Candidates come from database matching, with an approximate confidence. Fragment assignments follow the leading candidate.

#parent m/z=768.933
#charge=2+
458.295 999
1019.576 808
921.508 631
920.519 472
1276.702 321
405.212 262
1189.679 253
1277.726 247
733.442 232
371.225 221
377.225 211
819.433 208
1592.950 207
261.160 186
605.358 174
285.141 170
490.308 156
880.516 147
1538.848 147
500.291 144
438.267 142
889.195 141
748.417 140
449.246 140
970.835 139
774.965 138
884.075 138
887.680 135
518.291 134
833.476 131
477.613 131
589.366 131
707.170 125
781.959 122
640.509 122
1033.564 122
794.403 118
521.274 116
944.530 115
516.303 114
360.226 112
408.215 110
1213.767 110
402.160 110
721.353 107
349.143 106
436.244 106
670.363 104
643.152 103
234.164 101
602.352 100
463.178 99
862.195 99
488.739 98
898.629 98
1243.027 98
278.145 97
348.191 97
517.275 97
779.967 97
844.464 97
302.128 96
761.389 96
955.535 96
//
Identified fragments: 458.295: y4 | 605.358: y5 | 833.476: y7 | 920.519: y8 | 1019.576: y9 | 1189.679: y11 | 1276.702: y12 | 261.160: b2 | 348.191: b3 | 405.212: b4 | 518.291: b5 | 819.433: b8 | 500.291: b5-H2O
First choice: LFSGIVSDLFPTIK
Match probability: 0.99
Other candidates: none
Monoisotopic mass: 1535.8599 Da; Cleavages seen: 9 of 13; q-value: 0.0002; Observed mass: 1535.851 Da; Order not fixed by the main ion series: L1-F2, P11-K14

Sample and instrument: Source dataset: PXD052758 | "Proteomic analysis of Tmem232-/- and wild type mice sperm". Species sampled: Mus musculus. Experimental condition: material: sperm from caudal epididymis; time: 8 weeks old; multiplexed genotypes: Tmem232 knockout and wild type. Cleavage enzyme: trypsin. The instrument was timsTOF Pro. The software merged each recognised isotope cluster into one peak at charge 1.